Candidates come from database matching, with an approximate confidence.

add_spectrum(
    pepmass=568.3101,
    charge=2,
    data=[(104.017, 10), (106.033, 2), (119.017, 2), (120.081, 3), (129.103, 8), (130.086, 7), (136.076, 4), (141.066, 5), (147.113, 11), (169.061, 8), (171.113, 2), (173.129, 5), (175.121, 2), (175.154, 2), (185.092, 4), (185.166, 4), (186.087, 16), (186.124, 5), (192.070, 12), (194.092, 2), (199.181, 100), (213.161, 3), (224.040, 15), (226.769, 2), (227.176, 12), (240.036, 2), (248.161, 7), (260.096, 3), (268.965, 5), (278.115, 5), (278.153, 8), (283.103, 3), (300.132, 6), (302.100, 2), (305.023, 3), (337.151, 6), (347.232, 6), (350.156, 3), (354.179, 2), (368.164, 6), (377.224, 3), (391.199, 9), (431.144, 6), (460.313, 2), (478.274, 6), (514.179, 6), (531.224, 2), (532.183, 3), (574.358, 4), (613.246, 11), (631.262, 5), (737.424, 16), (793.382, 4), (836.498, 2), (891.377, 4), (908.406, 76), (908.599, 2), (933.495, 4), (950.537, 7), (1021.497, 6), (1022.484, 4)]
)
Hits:
* ANNVYNLVTK: firm
Chemical formula: C50H82N14O16; Precursor mass error: +2.0 ppm; Protein match: Iron-sulfur cluster assembly protein SufB (sufB, O32162); Measured neutral mass: 1134.606 Da; Termini: one end was not made by the enzyme; Order not shown by the fragments: A1-N2
Ion assignments: y6 = 737.424 | b2 = 186.087 | y1 = 147.113 | int YNL = 391.199 | y1-H2O = 129.103 | b2-NH3 = 169.061 | y1-NH3 = 130.086 | y2 = 248.161 | y8 = 950.537 | b3 = 300.132 | y3 = 347.232 | immonium Y = 136.076 | y5 = 574.358 | y8-NH3 = 933.495 | b3-NH3 = 283.103 | y7 = 836.498 | y4 = 460.313

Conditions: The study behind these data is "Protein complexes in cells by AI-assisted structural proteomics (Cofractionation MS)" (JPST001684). Sample origin: Bacillus subtilis subsp. subtilis str. 168. The proteins were cleaved with trypsin. Note that the instrument was Q Exactive.